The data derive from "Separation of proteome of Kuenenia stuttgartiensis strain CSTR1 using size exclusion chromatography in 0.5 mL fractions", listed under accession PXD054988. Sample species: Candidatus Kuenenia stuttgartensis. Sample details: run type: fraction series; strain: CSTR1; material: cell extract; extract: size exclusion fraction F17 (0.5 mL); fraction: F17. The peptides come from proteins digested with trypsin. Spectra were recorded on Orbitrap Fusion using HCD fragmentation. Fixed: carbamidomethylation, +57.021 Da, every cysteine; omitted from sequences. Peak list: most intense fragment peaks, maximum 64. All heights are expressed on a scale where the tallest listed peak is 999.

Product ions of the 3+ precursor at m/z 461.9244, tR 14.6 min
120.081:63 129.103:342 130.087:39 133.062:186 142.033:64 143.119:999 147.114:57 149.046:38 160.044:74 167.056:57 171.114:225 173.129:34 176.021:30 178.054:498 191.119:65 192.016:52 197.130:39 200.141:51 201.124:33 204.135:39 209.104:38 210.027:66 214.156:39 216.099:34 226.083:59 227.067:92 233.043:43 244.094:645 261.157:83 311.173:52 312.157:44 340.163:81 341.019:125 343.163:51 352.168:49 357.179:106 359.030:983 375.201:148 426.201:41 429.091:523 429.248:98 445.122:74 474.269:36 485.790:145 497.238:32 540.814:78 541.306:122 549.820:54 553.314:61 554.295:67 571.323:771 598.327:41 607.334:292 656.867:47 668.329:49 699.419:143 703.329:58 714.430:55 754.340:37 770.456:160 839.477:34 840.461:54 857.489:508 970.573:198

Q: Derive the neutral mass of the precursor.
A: (m/z − 1.00728) × 3 = 1382.751 Da.

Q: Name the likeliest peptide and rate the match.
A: AVDQLSAKPVNGGK, 99%

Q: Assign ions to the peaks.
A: y1 +K = 147.114; y2 +G = 204.135; y3 +G = 261.157; y4 +N = 375.201; y5 +V = 474.269; y6 +P = 571.323; y7 +K = 699.419; y8 +A = 770.456; y9 +S = 857.489; y9²⁺ = 429.248; y10 +L = 970.573; y10²⁺ = 485.790; y11²⁺ +Q = 549.820; y12²⁺ +D = 607.334; y13²⁺ +V = 656.867; b2 +AV = 171.114; y1-H2O = 129.103; y1-NH3 = 130.087; y6-NH3 = 554.295; y9-H2O = 839.477; y9-NH3 = 840.461; y11-H2O²⁺ = 540.814; y11-NH3²⁺ = 541.306; y12-H2O²⁺ = 598.327; b7-NH3 = 668.329; a2 = 143.119; internal LS-CO = 173.129; internal PV = 197.130; internal AK = 200.141; internal LS = 201.124; internal DQ-CO = 216.099; internal DQ = 244.094; internal PVN = 311.173; internal VDQ = 343.163; internal DQL = 357.179